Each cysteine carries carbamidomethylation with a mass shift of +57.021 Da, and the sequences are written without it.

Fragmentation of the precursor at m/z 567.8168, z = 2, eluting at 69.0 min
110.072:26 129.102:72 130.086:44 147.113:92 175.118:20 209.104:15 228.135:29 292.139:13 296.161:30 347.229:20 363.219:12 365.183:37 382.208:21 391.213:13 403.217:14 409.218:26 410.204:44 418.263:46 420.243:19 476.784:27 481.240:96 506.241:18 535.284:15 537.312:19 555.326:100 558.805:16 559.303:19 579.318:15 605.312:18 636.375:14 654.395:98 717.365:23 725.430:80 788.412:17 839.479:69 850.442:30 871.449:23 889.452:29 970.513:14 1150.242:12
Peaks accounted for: 147.113 (y1); 347.229 (y3); 418.263 (y4); 555.326 (y5); 654.395 (y6); 725.430 (y7); 363.219 (y7(2+)); 839.479 (y8); 420.243 (y8(2+)); 476.784 (y9(2+)); 296.161 (b3); 410.204 (b4); 481.240 (b5); 717.365 (b7); 788.412 (b8); 889.452 (b9); 129.102 (y1-H2O); 130.086 (y1-NH3); 537.312 (y5-H2O); 871.449 (b9-H2O); 970.513 (b10-H2O); 382.208 (a4); 558.805 (precursor-H2O(2+)); 559.303 (precursor-NH3(2+)); 209.104 (int HA); 228.135 (int LN); 409.218 (int VHAT); 110.072 (H immonium)
Candidate: [-18.0106]-EALNAVHATVK
Estimated probability: 0.75

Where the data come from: The specimen is from Saccharomyces cerevisiae. Sample details: material: mitochondria. Cleaved with trypsin. MS used: Orbitrap Exploris 480.